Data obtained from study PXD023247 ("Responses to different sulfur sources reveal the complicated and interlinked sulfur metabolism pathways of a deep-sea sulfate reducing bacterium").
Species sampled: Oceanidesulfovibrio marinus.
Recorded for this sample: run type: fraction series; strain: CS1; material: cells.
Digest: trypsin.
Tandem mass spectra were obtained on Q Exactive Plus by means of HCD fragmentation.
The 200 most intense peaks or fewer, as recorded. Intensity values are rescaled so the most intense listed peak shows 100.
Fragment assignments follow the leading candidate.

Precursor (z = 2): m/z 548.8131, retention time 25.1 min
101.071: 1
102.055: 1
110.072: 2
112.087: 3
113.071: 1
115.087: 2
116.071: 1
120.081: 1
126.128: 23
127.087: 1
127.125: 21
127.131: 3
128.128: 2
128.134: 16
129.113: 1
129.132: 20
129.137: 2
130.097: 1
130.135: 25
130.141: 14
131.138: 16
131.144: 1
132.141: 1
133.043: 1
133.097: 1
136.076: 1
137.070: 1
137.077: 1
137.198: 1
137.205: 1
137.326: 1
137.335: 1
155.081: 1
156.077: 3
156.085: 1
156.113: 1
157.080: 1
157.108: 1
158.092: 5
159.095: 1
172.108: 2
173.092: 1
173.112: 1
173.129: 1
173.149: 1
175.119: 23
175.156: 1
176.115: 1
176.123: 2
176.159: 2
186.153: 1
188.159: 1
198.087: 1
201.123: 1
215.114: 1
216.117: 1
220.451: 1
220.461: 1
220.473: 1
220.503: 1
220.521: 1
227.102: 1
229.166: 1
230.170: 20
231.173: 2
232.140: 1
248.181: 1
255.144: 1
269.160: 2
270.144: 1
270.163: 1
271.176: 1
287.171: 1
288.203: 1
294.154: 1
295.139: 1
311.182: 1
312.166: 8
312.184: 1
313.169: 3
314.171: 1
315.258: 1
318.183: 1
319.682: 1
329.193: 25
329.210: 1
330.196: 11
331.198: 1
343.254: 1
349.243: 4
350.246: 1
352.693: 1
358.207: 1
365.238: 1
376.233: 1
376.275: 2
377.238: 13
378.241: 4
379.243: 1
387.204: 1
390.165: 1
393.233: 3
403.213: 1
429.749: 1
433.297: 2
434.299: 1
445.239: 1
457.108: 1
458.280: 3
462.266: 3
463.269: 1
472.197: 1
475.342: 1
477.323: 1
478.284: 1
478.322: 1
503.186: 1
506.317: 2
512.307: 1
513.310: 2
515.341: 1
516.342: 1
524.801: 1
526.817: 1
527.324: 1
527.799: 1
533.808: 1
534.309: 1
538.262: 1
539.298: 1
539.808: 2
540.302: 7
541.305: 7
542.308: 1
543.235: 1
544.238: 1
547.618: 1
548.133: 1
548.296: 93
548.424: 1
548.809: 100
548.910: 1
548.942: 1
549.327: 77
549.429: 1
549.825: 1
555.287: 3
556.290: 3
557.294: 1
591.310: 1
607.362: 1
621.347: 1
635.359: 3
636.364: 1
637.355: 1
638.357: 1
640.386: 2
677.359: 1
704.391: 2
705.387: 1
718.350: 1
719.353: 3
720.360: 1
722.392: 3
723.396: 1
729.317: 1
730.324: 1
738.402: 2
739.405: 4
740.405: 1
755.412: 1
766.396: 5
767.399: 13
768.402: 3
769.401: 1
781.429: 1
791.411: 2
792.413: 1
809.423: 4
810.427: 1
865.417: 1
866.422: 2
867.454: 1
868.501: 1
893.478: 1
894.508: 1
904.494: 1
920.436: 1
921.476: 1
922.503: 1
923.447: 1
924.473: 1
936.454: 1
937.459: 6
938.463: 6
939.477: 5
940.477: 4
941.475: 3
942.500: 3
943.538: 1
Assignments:
mz,ion
175.119,y1
288.203,y2
462.266,y4
591.310,y5
704.391,y6
393.233,b1
506.317,b2
635.359,b3
722.392,b4
809.423,b5
922.503,b6
157.108,y1-H2O
158.092,y1-NH3
271.176,y2-NH3
358.207,y3-NH3
445.239,y4-NH3
791.411,b5-H2O
904.494,b6-H2O
365.238,a1
607.362,a3
781.429,a5
894.508,a6
539.808,precursor-H2O 2+
540.302,precursor-NH3 2+
548.809,precursor 2+
102.055,immonium E
112.087,immonium R-NH3
129.113,immonium R
136.076,immonium Y
230.170,tag ion
126.128,reporter
127.125,reporter
127.131,reporter
128.128,reporter
128.134,reporter
129.132,reporter
129.137,reporter
130.135,reporter
130.141,reporter
131.138,reporter
131.144,reporter
132.141,reporter M+1
159.095,y1-NH3 M+1
176.123,y1 M+1
231.173,tag ion M+1
463.269,y4 M+1
636.364,b3 M+1
723.396,b4 M+1
792.413,b5-H2O M+1
810.427,b5 M+1
First choice: [TMT6plex]-YLESSLR
Certainty: firm
Elemental formula: C46[13C]4H82N11[15N]O15 | Calculated mass: 1095.6127 Da | Error: -1.0 ppm | Share of listed intensity explained: 47% | Backbone bonds with an ion: 6 of 6 | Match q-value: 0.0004
Probably mixed in: [TMT6plex]-FYPEPGR (2+, m/z 547.80): y2 232.140, y3 329.193, y5 555.287, b3 637.355, y6 718.350, b4 766.396